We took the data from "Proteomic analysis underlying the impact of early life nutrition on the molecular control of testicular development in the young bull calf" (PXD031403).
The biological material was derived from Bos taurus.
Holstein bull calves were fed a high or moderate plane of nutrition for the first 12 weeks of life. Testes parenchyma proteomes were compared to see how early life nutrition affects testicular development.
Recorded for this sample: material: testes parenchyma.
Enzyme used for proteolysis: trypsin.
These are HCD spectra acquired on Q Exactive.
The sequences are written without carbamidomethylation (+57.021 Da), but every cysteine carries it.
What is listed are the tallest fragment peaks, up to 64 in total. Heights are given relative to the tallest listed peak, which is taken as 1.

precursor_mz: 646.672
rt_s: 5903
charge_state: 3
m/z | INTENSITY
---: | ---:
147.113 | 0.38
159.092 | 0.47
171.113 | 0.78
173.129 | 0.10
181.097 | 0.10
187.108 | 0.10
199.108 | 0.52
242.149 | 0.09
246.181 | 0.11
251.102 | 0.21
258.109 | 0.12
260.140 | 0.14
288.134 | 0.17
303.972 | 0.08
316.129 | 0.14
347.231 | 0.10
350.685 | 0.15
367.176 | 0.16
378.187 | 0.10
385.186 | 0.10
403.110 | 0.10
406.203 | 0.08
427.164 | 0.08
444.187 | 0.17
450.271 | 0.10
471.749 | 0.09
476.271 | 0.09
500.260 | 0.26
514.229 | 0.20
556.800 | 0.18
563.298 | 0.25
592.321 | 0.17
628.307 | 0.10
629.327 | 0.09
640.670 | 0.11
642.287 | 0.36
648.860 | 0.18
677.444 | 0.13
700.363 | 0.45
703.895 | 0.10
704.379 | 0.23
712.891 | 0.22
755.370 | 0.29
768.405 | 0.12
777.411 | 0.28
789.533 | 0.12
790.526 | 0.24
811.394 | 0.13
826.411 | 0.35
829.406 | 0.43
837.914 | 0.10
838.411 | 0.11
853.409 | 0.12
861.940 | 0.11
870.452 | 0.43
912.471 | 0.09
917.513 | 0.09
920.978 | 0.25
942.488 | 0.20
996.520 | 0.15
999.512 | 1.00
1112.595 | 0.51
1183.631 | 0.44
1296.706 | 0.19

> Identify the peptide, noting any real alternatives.
PTWEQLALGLEHSETVK, 99%

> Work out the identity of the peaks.
y1+ at 147.113, y2+ at 246.181, y3+ at 347.231, y4+ at 476.271, y5+ at 563.298, y6+ at 700.363, y6++ at 350.685, y7+ at 829.406, y8+ at 942.488, y8++ at 471.749, y9+ at 999.512, y9++ at 500.260, y10+ at 1112.595, y10++ at 556.800, y11+ at 1183.631, y11++ at 592.321, y12+ at 1296.706, y12++ at 648.860, y13++ at 712.891, y14++ at 777.411, y15++ at 870.452, y16++ at 920.978, b2+ at 199.108, b3+ at 385.186, b4+ at 514.229, b5+ at 642.287, b6+ at 755.370, b7+ at 826.411, b9+ at 996.520, y7-H2O+ at 811.394, y7-H2O++ at 406.203, y13-NH3++ at 704.379, y14-H2O++ at 768.405, y15-NH3++ at 861.940, y16-NH3++ at 912.471, b2-H2O+ at 181.097, b3-H2O+ at 367.176, b15-H2O++ at 837.914, a2+ at 171.113, parent-H2O+++ at 640.670, int QL at 242.149, int EQ at 258.109, int TW-CO at 260.140, int TW at 288.134, int WE at 316.129, int WEQ at 444.187, W immonium at 159.092, b15-H2O++ iso1 at 838.411

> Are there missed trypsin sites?
The peptide contains none.

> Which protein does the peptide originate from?
Thioredoxin domain-containing protein 5 (TXNDC5, A0A3Q1LUG9), residues 230 to 246.

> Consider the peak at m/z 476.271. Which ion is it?
Identity of m/z 476.271: y4+ - the last 4 residues (ETVK), charge 1+.

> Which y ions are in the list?
y1, y2, y3, y4, y5, y6, y7, y8, y9, y10, y11, y12, y13, y14, y15 and y16.